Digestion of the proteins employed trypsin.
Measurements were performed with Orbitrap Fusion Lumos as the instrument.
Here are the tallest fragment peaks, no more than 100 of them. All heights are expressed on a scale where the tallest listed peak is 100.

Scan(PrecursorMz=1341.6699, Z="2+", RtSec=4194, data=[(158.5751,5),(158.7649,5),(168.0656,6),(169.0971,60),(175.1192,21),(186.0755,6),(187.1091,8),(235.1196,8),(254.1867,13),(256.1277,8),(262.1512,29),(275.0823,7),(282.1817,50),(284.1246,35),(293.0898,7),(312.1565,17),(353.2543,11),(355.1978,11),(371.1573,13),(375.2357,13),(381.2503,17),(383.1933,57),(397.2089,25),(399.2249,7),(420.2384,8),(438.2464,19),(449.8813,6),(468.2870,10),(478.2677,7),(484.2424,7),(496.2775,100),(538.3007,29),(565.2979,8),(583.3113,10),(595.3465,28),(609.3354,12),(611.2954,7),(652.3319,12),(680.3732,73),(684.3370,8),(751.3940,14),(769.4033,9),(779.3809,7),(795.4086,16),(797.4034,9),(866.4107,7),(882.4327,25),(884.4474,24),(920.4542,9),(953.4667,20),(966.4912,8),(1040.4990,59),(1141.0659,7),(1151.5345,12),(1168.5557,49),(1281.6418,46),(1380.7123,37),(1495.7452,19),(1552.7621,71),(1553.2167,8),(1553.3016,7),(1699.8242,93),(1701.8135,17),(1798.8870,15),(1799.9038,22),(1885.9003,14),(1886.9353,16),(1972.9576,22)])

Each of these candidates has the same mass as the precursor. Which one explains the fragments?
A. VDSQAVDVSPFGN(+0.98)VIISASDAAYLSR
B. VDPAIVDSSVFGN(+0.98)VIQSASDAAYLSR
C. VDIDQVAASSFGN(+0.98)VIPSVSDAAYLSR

Candidate B.

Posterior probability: 99%
Assigned peaks: 175.1192 y1, 262.1512 y2, 375.2357 y3, 538.3007 y4, 609.3354 y5, 680.3732 y6, 795.4086 y7, 882.4327 y8, 953.4667 y9, 1040.4990 y10, 1168.5557 y11, 1281.6418 y12, 1380.7123 y13, 1495.7452 y14, 1552.7621 y15, 1699.8242 y16, 1798.8870 y17, 1972.9576 y19, 312.1565 b3, 383.1933 b4, 496.2775 b5, 595.3465 b6, 797.4034 b8, 884.4474 b9, 1151.5345 y11-NH3, 478.2677 b5-H2O, 187.1091 a2, 355.1978 a4, 169.0971 int PA, 282.1817 int PAI, 284.1246 int DPA, 381.2503 int PAIV, 397.2089 int DPAI, 399.2249 int AIVD, 583.3113 int PAIVDS, 1799.9038 y17 isotope